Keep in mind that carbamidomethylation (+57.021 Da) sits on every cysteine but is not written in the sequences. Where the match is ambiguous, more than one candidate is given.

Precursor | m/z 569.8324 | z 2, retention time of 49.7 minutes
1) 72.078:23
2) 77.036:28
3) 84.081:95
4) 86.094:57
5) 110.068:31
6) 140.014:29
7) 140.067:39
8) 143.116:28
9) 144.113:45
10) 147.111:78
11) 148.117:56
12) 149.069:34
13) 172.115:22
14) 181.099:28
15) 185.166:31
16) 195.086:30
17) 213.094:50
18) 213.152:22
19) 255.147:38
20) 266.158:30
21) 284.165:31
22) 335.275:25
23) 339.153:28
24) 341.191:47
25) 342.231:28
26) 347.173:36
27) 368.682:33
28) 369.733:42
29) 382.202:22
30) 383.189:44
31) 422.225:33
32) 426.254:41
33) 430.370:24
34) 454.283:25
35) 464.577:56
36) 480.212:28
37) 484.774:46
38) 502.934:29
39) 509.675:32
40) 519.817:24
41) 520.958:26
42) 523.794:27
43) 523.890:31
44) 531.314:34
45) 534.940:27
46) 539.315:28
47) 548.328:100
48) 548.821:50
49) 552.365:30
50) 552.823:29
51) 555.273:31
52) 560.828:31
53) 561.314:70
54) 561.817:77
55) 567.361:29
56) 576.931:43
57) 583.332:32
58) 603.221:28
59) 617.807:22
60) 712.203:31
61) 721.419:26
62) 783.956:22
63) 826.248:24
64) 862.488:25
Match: GLTEK[Carbamyl]ILGHK (very likely, 90%)
Chemical formula: C50H87N15O15; Monoisotopic mass: 1137.6506 Da; Precursor mass error: -0.3 ppm; Explained intensity: 35%; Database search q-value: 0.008
Fragment assignments: 147.111 (y1); 284.165 (y2); 341.191 (y3); 454.283 (y4); 567.361 (y5); 369.733 (y6^2); 484.774 (y8^2); 266.158 (y2-H2O); 721.419 (y6-NH3); 383.189 (b4-H2O); 555.273 (b5-NH3); 143.116 (a2); 560.828 (prec-H2O^2); 561.314 (prec-NH3^2); 84.081 (K-NH3 immonium); 86.094 (L/I immonium); 110.068 (H immonium); 561.817 (prec-NH3^2 M+1)

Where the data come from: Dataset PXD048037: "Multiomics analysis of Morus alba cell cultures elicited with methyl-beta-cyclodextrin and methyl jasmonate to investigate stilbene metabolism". Species sampled: Morus alba. Conditions of this sample: material: suspension culture cells; extract: total protein, phenol extraction, tryptic digest. The sample was digested using trypsin. The measurements used 6550 iFunnel Q-TOF LC/MS as the mass spectrometer and CID for fragmentation.